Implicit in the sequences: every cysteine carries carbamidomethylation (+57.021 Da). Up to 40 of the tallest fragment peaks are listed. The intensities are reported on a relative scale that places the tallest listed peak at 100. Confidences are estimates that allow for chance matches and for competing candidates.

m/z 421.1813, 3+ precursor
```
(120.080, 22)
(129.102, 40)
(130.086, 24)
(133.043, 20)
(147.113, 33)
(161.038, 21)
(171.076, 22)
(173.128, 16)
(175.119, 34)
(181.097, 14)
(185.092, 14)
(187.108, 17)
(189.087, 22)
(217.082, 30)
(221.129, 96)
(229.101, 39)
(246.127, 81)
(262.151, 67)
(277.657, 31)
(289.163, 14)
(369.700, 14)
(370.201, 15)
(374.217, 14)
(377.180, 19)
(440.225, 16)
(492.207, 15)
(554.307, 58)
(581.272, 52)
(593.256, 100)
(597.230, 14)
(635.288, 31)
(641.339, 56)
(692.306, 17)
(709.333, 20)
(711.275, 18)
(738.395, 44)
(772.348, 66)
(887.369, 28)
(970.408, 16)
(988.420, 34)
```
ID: CITDHNENMK
Conf.: 99%
Runners-up: none found
Formula: C49H80N16O19S2; Error: -0.5 ppm; Share of listed intensity explained: 29%; Protein match: DUF4776 domain-containing protein (g.28630, A0A1B6FYN2); Neutral mass: 1260.522 Da; Order taken from the database: C1-I2, N6-M9
Assignments: y1-H2O at 129.102, y1-NH3 at 130.086, a1 at 133.043, y1 at 147.113, a2 at 246.127, y5 at 635.288, y6 at 772.348, y7 at 887.369, y8-H2O at 970.408, y8 at 988.420

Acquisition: Recorded for this sample: organism: Cuerna striata; material: spermatostyles (pooled from several males); extract: SDS-PAGE gel slice, in-gel tryptic digest; fraction: gel slice 3. The peptides result from digestion with trypsin. MS used: Orbitrap Fusion Lumos.